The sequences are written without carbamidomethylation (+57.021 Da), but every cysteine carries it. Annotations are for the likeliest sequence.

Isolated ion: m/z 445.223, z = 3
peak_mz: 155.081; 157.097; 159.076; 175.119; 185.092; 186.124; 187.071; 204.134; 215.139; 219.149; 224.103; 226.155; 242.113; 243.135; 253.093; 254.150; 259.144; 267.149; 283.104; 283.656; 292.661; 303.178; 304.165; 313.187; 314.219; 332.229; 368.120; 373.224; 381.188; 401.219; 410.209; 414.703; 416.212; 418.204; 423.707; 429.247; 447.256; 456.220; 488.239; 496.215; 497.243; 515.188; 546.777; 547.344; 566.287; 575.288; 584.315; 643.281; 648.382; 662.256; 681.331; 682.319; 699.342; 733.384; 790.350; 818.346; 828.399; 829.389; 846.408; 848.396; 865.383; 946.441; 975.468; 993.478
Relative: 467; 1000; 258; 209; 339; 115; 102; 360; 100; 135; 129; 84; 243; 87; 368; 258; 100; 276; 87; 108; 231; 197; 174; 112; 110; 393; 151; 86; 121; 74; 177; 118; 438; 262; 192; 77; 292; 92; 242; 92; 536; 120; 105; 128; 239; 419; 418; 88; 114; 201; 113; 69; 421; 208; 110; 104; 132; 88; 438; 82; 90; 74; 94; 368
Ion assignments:
  157.10 a2
  497.24 y8 2+
  155.08 internal-PG
  416.21 y11 3+
  846.41 y7
  699.34 y6
  575.29 y10 2+
  584.32 y5
  332.23 y3
  253.09 internal-DH
  993.48 y8
  204.13 y2
  185.09 b2
  447.26 y4
  254.15 internal-PGV
  242.11 b3
  488.24 y8-H2O 2+
  566.29 y10-H2O 2+
  292.66 y5 2+
  423.71 y7 2+
  304.17 internal-GVF
  368.12 internal-DHD
  828.40 y7-H2O
  224.10 b3-H2O
  381.19 internal-HDK
  515.19 internal-FDHD
  414.70 y7-H2O 2+
  186.12 y2-H2O
  681.33 y6-H2O
  314.22 y3-H2O
  283.66 y5-H2O 2+
  546.78 y9 2+
  975.47 y8-H2O
  496.22 internal-DHDK
  829.39 y7-NH3
  429.25 y4-H2O
  401.22 internal-PGVF
  682.32 y6-NH3
Possible identities:
1. SPGVFFDHDKGK	0.99
PTMs: none | Chemical formula: C61H88N16O18 | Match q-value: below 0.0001 | Order taken from the database: G11-K12

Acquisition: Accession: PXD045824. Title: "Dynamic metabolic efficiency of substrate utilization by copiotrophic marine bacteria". The study covers Alteromonas macleodii and Ruegeria pomeroyi DSS-3. Sample details: strain: DSS-3; material: cells; medium: glucose + acetate. Cleaved with trypsin. The spectra were recorded on Orbitrap Fusion.